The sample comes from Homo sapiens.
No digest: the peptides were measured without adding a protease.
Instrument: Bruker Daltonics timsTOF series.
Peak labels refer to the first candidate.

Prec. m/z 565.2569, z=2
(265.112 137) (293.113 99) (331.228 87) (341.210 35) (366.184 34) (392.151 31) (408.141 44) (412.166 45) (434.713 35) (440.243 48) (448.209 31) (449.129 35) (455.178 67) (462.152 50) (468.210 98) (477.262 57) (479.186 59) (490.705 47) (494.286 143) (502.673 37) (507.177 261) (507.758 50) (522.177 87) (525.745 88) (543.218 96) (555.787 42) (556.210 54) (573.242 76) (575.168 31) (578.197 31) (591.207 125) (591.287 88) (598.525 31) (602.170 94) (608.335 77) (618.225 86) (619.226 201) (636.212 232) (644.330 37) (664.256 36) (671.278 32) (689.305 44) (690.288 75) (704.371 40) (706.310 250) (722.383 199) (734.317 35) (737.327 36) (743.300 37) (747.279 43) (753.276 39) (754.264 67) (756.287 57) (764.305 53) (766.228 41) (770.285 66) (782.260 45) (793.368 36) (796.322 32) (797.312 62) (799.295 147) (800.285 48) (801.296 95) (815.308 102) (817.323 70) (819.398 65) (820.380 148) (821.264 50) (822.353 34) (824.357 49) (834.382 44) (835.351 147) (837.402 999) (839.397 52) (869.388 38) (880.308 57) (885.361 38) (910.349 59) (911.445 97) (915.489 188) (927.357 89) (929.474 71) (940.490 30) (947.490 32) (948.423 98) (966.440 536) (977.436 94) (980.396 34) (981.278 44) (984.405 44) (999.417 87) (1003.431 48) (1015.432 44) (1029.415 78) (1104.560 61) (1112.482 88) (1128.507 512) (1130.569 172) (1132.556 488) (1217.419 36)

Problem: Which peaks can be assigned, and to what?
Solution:
265.11: a2
293.11: b2
331.23: y3
392.15: int NNY
408.14: b3
455.18: b7-H2O++
477.26: y4-NH3
490.71: b8-H2O++
494.29: y4
507.18: int DNNY
522.18: b4
591.29: y5-NH3
608.34: y5
618.23: b5-H2O
636.21: b5
722.38: y6
782.26: b6-NH3
799.30: b6
800.29: b6 isotope
819.40: y7-H2O
820.38: y7-NH3
837.40: y7
910.35: b7-NH3
927.36: b7
948.42: y8-H2O
966.44: y8
980.40: b8-H2O

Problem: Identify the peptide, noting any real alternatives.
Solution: YEDNNYKAL, 99%

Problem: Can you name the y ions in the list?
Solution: y3, y4, y5, y6, y7 and y8.